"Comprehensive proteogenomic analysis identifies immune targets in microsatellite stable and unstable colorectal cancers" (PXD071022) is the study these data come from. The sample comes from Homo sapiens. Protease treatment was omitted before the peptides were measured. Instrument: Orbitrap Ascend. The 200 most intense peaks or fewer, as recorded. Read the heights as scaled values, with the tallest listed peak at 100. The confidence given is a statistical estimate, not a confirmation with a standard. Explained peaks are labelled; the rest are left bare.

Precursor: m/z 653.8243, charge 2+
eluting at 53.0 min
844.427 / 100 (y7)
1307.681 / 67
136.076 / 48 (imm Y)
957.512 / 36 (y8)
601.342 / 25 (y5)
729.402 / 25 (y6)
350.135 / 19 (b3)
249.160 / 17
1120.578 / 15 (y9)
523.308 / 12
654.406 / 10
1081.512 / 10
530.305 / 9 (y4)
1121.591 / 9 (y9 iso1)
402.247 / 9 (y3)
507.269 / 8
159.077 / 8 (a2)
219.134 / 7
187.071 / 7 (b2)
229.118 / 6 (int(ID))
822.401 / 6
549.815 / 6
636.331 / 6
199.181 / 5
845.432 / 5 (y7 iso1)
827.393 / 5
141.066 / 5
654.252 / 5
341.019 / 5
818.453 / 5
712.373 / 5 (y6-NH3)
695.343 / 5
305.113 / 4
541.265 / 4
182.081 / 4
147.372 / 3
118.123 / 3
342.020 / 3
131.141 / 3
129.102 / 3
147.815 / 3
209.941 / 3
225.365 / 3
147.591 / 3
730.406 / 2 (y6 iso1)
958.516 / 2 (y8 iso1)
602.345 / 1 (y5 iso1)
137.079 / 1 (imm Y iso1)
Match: GEYIDQAQNRI, 0.99
Mods: none | Molecular formula: C55H87N17O20 | Mass error: +2.1 ppm | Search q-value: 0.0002 | Source protein: Macrophage-stimulating protein receptor (MST1R, Q04912) | Protein's organism: Homo sapiens | Precursor neutral mass: 1305.634 Da | Stretches of unproven order: G1-E2, N9-I11